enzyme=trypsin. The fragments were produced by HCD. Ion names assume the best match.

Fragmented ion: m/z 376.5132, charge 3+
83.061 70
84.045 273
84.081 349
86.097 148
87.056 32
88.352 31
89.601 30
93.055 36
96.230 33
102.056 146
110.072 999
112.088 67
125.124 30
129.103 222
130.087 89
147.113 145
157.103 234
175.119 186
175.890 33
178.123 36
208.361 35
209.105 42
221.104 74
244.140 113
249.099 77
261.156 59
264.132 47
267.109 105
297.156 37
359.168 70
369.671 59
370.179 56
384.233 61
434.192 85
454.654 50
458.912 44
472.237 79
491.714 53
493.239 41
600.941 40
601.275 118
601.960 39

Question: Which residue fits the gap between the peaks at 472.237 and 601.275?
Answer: Spacing 129.038 -> glutamate (E), residue mass 129.043.

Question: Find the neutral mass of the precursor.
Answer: First m/z − 1.00728, then × 3: 1126.518 Da.

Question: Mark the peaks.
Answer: 84.045 -> immonium E-H2O, 84.081 -> immonium K-NH3, 87.056 -> immonium N, 102.056 -> immonium E, 110.072 -> immonium H, 112.088 -> immonium R-NH3, 129.103 -> y1-H2O, 130.087 -> y1-NH3, 147.113 -> y1, 244.140 -> b2, 261.156 -> y2, 264.132 -> y4^2, 369.671 -> b6^2, 434.192 -> b7^2, 472.237 -> b4, 601.275 -> b5

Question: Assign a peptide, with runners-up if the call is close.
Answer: RSPMEHENK - very strong

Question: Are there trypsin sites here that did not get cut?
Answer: The number of missed sites is 1: after R1.

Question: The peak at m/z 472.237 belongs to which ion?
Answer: The identity of the m/z 472.237 peak is b4: the first 4 residues (RSPM), charge 1+.

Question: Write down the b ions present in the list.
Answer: b2, b4, b5, b6 and b7.

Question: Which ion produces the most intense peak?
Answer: Identity of m/z 110.072: immonium H - the immonium ion of histidine.